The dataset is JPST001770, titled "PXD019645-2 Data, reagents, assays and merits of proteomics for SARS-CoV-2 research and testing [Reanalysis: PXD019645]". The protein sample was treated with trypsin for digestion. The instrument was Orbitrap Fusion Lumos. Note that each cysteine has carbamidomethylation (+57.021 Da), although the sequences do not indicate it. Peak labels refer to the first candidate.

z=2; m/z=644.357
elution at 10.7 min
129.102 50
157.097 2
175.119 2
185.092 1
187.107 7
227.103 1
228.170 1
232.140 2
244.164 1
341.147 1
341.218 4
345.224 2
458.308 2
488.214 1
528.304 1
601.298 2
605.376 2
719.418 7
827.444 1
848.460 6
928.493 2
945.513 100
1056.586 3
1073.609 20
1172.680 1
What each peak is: {"175.119": "y1", "232.140": "y2", "345.224": "y3", "458.308": "y4", "605.376": "y5", "719.418": "y6", "848.460": "y7", "945.513": "y8", "1073.609": "y9", "1172.680": "y10", "928.493": "y8-NH3", "528.304": "y9-H2O++", "187.107": "a2", "227.103": "internal PE", "228.170": "internal VK", "341.147": "internal PEN", "488.214": "internal PENF", "601.298": "internal PENFL"}
Best hit: DVKPENFLIGR
Probability: 99%
Chemical formula: C58H94N16O17 | Calculated mass: 1286.6983 Da | Intensity explained: 72% | Residues whose order the peaks leave open: none